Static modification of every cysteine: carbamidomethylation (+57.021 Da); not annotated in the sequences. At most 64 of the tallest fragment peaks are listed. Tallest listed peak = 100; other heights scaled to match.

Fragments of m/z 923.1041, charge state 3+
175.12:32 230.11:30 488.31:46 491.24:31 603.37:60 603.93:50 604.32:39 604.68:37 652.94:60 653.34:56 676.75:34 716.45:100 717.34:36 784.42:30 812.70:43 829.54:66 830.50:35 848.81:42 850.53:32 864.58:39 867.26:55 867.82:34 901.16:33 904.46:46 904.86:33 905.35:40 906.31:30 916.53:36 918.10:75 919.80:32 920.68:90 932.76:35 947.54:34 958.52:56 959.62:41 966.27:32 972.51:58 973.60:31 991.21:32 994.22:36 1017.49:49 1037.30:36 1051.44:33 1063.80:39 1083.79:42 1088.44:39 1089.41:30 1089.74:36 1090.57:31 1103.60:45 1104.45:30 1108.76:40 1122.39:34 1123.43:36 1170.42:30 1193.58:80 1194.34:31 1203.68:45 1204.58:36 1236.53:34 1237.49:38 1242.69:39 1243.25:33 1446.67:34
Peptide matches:
1. SRELDE[Methyl]CFAQANDQMEILDSLIR: 25%
2. SRE[Methyl]LDECFAQANDQMEILDSLIR: 25%
3. SR[Methyl]ELDECFAQANDQMEILDSLIR: 15%
4. SRELD[Methyl]ECFAQANDQMEILDSLIR: 10%
Measured neutral mass: 2766.290 Da
Peak assignments (first sequence):
| m/z | ion |
|---|---|
| 175.12 | y1 |
| 488.31 | y4 |
| 603.37 | y5 |
| 716.45 | y6 |
| 717.34 | y6 M+1 |
| 829.54 | y7 |
| 830.50 | y7 M+1 |
| 904.46 | b7 |
| 932.76 | y16++ |
| 958.52 | y8 |
| 959.62 | y8 M+1 |
| 1051.44 | b8 |
| 1089.74 | y9 |
| 1090.57 | y9 M+1 |
| 1446.67 | y12 |

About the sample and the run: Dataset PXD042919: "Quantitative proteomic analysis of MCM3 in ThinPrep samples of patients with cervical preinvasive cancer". The sample was obtained from Homo sapiens. Sample details: material: cervical cytology cells (ThinPrep liquid-based sample); method: Orbitrap Fusion, DDA. Protein cleavage by trypsin. Expect fragment mass errors of up to 0.5 m/z.